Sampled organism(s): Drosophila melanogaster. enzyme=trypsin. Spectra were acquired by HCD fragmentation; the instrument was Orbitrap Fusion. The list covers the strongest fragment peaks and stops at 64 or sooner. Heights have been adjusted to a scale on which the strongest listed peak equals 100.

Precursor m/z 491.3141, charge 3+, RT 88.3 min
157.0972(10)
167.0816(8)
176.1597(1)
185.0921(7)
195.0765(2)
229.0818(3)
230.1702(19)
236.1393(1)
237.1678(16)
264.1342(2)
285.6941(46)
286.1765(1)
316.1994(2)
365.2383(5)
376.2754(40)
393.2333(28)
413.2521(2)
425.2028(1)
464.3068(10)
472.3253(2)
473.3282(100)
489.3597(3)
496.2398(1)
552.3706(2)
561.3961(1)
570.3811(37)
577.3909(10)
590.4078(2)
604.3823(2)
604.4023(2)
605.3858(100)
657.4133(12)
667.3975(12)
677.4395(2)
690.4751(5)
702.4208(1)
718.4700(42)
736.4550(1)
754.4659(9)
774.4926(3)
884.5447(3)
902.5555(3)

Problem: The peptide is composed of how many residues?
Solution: A total of 9 residues.

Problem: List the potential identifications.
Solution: [TMT6plex]-YVIIPSPPK[TMT6plex] 0.99

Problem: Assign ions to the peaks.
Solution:
y2+	473.3282
b3+	605.3858
y3++	285.6941
b4+	718.4700
y1+	376.2754
y3+	570.3811
b1+	393.2333
intact tag	230.1702
y2++	237.1678
y4+	657.4133
int PS-CO	157.0972
a3+	577.3909
a2+	464.3068
y5+	754.4659
int PS-H2O	167.0816
int PS	185.0921
a1+	365.2383
a4+	690.4751
b6+	902.5555
b6-H2O+	884.5447
y3-H2O+	552.3706
y5-H2O+	736.4550

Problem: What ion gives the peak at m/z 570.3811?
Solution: The ion y3+ gives the peak at m/z 570.3811; it corresponds to the last 3 residues (PPK), charge 1+.

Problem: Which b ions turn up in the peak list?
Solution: b1, b3, b4 and b6.

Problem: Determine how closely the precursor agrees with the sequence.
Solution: The m/z calculates to 491.3145, so the error is -0.8 ppm.